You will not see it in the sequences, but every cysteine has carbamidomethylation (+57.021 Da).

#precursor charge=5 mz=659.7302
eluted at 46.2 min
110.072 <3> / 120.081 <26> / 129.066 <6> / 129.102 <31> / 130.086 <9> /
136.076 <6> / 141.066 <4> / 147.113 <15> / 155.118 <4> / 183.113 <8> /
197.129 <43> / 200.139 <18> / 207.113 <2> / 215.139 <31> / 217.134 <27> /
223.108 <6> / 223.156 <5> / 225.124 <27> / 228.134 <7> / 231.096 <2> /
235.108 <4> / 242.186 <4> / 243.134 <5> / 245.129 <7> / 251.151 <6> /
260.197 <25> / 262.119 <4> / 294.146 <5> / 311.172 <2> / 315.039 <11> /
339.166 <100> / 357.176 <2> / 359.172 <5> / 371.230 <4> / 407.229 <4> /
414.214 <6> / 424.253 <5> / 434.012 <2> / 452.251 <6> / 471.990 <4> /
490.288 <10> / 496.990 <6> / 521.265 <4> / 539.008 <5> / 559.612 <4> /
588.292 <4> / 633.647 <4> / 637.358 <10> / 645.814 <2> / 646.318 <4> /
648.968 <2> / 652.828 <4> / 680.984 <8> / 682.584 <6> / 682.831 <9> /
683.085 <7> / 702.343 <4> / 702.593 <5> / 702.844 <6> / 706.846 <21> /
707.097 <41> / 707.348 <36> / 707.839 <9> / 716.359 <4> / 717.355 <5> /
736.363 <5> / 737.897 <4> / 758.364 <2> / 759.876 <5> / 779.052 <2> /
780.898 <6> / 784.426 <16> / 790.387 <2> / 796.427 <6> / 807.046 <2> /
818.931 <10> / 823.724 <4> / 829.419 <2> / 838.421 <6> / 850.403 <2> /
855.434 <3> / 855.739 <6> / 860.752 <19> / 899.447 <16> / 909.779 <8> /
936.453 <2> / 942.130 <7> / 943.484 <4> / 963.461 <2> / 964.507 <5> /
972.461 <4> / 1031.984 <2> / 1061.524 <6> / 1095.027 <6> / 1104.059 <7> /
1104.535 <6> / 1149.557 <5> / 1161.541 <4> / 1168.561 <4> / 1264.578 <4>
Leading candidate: ELNLPFGGMKSSGIGREGAKDSYDFFTEIK at M+1 (confidence 90%)
Calculated mass: 3292.6074 Da; Share of listed intensity explained: 57%; Cleavages seen: 17 of 29; Species: Homo sapiens; Observed mass: 3293.615 Da (M+1 peak)
Matched peaks: b3-H2O (339.166), y19+++ (707.348), a2 (215.139), y1-H2O (129.102), b2-H2O (225.124), int PF-CO (217.134), immonium F (120.081), y2 (260.197), y24+++ (860.752), int AK (200.139), y7 (899.447), y6 (784.426), y1 (147.113), y5 (637.358), y4 (490.288), y1-NH3 (130.086), y25+++ (909.779), int LN (228.134), y26+++ (942.130), int PF (245.129), immonium Y (136.076), b4-H2O (452.251), y20-H2O++ (1095.027), int GA (129.066), int PFGG (359.172), b2 (243.134), y9 (1149.557), y20+++ (736.363), y27^5 (588.292), int FGG (262.119), y2-H2O (242.186), b14++ (716.359), y3-H2O (371.230), y10 (1264.578), b3 (357.176), y21+++ (779.052), int TE (231.096)

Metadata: The material is from Homo sapiens. Proteolytic enzyme: trypsin. Fragmentation method: HCD.